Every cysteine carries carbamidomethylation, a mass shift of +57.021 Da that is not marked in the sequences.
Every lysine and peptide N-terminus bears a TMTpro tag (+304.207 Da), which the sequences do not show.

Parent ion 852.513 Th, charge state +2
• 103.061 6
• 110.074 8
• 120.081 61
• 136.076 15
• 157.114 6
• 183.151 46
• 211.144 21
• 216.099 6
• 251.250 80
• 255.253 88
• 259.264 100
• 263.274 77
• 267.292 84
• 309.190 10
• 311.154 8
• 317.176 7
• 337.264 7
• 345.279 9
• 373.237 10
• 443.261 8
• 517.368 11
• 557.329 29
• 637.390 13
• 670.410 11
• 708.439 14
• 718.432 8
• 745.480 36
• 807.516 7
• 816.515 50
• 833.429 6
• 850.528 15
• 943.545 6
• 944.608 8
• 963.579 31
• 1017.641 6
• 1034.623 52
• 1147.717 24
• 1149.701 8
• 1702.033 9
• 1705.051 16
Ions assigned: y5 = 557.329, y6 = 670.410, b2 = 517.368, b4 = 745.480, b5 = 816.515, b6 = 963.579, b7 = 1034.623, b8 = 1147.717, immonium F = 120.081
ID: LVLDAFALPLTNL
Confidence in the match: firm
Mods: only the fixed ones | Elemental formula: C75[13C]7H135N15[15N]2O21 | Calculated mass: 1703.0194 Da | Backbone bonds with an ion: 6 of 12 | Source protein: Exportin-2 (Cse1l, G3HES3) | Specificity: one end was not made by the enzyme

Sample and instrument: Organism(s): Cricetulus griseus. Sample details: run type: fraction series; strain: CHO-K1 GS; material: cells; extract: tryptic peptides, high pH reversed-phase fraction; fraction: fraction 4. Digestion was done with trypsin. The instrument in this experiment was timsTOF Pro.